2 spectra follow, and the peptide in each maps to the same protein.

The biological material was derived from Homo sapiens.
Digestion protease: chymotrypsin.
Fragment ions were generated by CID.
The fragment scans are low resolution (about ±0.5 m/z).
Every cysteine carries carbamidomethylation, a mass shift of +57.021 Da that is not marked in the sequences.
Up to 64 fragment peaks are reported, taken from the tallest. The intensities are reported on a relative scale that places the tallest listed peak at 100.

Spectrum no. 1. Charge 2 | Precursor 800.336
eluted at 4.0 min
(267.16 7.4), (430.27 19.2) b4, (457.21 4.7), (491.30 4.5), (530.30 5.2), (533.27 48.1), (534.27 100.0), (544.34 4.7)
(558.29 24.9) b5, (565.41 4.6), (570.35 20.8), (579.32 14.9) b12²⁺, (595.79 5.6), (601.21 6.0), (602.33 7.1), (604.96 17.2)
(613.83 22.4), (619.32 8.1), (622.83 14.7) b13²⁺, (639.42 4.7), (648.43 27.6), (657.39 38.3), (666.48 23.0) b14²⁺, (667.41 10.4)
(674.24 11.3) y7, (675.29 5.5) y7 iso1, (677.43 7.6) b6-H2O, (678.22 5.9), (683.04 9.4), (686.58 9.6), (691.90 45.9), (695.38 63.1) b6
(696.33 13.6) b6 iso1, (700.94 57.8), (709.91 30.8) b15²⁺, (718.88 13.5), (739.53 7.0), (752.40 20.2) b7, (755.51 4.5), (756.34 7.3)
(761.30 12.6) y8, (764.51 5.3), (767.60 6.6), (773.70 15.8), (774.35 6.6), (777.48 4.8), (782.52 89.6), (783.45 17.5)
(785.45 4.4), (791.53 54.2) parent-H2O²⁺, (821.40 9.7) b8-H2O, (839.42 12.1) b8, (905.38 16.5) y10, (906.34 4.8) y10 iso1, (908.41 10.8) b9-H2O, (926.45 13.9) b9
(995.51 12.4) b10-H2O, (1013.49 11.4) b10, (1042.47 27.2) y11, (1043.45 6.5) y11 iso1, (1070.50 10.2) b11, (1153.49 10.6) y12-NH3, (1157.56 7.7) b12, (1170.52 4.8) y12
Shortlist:
* SRGEQHGSSSGSSSSY (confidence 99%)

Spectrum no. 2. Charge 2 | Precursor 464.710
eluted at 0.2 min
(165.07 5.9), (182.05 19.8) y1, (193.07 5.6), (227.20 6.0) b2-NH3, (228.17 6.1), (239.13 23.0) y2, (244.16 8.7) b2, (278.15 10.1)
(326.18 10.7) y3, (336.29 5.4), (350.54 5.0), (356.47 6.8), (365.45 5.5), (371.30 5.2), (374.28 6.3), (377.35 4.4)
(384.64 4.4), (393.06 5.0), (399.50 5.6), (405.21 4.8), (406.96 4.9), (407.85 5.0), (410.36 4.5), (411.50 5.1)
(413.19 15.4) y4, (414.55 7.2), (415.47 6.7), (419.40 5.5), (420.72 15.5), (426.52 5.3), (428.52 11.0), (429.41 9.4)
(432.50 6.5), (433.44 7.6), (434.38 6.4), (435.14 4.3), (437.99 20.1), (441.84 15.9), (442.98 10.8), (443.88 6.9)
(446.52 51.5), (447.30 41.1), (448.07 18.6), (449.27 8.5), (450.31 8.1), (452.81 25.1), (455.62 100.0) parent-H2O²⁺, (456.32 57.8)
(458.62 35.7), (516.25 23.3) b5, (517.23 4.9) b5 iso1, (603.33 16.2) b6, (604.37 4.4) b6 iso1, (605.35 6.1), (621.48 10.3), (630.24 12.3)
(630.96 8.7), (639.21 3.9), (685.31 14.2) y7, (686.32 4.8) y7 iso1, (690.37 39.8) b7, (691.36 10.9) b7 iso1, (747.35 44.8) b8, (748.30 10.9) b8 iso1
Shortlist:
* SRSGQSSGY (confidence 95%)

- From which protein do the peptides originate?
  Hornerin (HRNR, Q86YZ3).